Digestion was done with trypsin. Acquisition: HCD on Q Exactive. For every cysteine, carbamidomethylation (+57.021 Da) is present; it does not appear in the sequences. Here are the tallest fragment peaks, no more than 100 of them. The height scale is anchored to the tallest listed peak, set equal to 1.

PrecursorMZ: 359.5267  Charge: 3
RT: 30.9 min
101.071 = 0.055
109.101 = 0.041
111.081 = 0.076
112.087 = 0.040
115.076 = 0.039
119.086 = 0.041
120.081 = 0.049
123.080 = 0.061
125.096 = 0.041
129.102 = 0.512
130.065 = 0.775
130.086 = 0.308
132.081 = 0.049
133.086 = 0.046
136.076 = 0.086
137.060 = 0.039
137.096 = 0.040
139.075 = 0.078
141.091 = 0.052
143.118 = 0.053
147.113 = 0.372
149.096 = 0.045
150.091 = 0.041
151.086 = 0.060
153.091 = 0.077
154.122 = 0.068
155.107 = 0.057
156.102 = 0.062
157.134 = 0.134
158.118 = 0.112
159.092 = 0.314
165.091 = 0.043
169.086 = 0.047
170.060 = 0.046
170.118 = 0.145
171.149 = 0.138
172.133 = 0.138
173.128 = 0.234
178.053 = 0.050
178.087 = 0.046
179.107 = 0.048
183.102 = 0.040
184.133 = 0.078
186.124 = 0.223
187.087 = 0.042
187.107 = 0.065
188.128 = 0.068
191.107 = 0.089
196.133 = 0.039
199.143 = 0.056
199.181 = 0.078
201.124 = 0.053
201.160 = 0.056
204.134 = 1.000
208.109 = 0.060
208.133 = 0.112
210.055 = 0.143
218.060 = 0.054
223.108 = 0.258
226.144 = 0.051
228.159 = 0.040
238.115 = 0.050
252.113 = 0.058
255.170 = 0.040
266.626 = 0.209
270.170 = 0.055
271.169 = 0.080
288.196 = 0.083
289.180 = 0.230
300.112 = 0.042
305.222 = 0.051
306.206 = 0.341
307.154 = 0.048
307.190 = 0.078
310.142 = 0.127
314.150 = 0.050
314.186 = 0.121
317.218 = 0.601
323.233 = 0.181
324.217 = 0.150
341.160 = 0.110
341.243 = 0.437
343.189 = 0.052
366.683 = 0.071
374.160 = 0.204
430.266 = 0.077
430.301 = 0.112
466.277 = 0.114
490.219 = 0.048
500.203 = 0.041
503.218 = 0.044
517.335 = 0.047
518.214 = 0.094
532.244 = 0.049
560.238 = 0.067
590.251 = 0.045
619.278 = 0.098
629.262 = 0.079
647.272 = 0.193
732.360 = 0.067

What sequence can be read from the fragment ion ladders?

From precursor m/z 359.5267 and charge 3+, the neutral mass comes to 1075.558 Da.

The y ions, taken from the C-terminus, build up from water plus a proton (19.018):
y1 147.113: +128.095 = K
y2 204.134: +57.021 = G
y3 317.218: +113.084 = L/I
y4 430.301: +113.083 = L/I
y5 517.335: +87.034 = S
Last y ion to whole peptide (MH+): 559.23 = an unresolved gap

b ladder from the N-terminus, baseline proton = 1.007:
b2 218.060: +217.053 = possibly C(+57.02) + G (order not shown)
b3 374.160: +156.100 = R
b4 560.238: +186.078 = W
b5 647.272: +87.034 = S

What the steps support is {217.053}RWSLLGK; they leave the rest open. Any L could be I.

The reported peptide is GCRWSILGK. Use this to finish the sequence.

Gap 217.053 -> GC[+57.0215] (217.052)
Total: 1075.560 Da calculated, 1075.558 Da from the precursor.

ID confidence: confident, 99%
Peak assignments: y2 (204.134), y3 (317.218), y1-H2O (129.102), y1 (147.113), immonium W (159.092), y1-NH3 (130.086), y2-H2O (186.124), b3 (374.160), b5 (647.272), y4 (430.301), a5 (619.278), b5-H2O (629.262), b4 (560.238), y2-NH3 (187.107), b2 (218.060), a4 (532.244), y5 (517.335), internal CRWS (590.251), internal CRW (503.218), immonium R-NH3 (112.087)